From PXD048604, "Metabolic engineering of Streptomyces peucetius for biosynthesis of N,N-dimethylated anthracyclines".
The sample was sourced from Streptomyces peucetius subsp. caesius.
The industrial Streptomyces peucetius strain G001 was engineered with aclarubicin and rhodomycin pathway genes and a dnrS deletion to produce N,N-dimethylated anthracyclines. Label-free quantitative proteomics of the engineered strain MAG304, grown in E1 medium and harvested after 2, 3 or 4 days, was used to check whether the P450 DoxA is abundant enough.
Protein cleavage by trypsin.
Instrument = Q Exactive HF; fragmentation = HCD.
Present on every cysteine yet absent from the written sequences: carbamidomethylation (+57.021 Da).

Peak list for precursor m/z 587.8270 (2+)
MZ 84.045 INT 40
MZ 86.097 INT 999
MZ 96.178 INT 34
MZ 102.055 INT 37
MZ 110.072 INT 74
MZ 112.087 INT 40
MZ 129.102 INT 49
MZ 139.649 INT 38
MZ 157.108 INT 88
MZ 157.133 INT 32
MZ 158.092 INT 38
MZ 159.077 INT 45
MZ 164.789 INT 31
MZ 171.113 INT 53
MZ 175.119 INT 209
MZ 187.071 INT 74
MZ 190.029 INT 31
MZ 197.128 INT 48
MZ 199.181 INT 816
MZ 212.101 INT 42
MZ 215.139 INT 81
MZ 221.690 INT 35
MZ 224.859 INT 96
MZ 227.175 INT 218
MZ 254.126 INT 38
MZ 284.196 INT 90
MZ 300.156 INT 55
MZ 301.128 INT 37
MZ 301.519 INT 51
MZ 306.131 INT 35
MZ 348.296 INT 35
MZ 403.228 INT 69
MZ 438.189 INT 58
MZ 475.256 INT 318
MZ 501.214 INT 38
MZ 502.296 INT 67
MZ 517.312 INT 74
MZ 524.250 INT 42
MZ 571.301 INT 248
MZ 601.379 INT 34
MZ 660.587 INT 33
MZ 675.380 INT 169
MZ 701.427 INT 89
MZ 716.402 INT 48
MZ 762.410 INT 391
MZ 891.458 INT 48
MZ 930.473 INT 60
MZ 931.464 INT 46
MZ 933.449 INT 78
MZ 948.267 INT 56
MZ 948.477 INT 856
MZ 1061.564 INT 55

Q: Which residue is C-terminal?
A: Arginine (R).

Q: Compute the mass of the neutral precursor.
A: Take the m/z, subtract 1.00728, multiply what remains by 2, and you get 1173.639 Da.

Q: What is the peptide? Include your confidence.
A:
1. LLGESSIGSGVR, probability 99%

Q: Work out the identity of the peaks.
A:
m/z 86.097: immonium L/I
m/z 948.477: y10
m/z 199.181: a2
m/z 762.410: y8
m/z 227.175: b2
m/z 175.119: y1
m/z 675.380: y7
m/z 284.196: b3
m/z 157.108: y1-18
m/z 187.071: int(GE)
m/z 930.473: y10-18
m/z 300.156: int(LGE)
m/z 1061.564: y11
m/z 171.113: int(LG)
m/z 891.458: y9
m/z 159.077: int(GE-28)
m/z 84.045: immonium E-18
m/z 112.087: immonium R-17
m/z 158.092: y1-17
m/z 102.055: immonium E